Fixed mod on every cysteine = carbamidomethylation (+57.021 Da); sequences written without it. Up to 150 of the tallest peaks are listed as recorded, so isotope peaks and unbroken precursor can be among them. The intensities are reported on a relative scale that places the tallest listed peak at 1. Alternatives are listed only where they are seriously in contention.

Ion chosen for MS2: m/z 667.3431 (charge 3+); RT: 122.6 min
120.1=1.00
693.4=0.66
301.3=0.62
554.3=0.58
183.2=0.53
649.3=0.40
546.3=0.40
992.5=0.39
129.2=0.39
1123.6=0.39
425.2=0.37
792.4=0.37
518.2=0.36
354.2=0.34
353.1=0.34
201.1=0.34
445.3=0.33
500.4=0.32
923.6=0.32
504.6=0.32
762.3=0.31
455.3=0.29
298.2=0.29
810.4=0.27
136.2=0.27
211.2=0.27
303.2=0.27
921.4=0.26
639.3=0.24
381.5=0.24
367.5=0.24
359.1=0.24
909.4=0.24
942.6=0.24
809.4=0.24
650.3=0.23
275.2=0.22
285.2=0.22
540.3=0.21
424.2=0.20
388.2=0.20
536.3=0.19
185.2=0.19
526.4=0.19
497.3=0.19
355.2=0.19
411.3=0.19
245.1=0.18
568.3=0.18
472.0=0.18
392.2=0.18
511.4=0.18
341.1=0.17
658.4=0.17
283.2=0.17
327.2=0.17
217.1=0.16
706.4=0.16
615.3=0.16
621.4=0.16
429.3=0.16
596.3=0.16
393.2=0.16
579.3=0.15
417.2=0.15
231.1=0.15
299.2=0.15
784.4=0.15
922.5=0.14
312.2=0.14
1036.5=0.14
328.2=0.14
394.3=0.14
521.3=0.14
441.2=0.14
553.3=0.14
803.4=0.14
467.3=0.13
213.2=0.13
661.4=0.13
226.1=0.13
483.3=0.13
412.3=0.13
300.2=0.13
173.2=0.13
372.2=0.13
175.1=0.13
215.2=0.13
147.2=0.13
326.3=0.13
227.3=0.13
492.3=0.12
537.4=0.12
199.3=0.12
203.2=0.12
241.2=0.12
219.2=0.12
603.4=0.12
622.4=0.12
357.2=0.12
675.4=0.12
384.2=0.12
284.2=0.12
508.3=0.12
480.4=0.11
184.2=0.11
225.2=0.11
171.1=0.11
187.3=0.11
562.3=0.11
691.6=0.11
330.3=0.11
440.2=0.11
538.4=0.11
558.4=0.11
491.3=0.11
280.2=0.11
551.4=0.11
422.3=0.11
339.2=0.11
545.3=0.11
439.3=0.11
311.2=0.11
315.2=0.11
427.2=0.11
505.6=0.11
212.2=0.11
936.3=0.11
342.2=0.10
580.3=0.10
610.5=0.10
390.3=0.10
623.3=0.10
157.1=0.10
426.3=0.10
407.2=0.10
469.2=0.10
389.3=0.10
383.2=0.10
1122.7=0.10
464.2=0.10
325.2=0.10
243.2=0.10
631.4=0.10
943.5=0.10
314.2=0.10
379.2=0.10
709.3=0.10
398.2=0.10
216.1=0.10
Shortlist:
1) [Acetyl]-FLSQPFFVAEVFTGSPGK (80%)
2) anything else (20%)
Measured neutral mass: 1999.007 Da
Marked peaks: 120.1 = Imm-F, 129.2 = y1-H2O, 147.2 = y1, 275.2 = a2, 283.2 = y3-H2O, 285.2 = b2-H2O, 301.3 = y3, 303.2 = b2, 372.2 = b3-H2O, 388.2 = y4, 390.3 = b3, 427.2 = y5-H2O, 445.3 = y5, 518.2 = b4, 540.3 = b9(2+), 546.3 = y6, 615.3 = b5, 675.4 = y7-H2O, 693.4 = y7, 762.3 = b6, 792.4 = y8, 909.4 = b7, 921.4 = y9, 922.5 = y9+i, 992.5 = y10

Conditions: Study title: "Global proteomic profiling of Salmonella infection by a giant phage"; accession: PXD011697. organism=Salmonella phage SPN3US. Protease for the digest: trypsin. The instrument in this experiment was Orbitrap Fusion Lumos. Fragment tolerance: 0.5 m/z.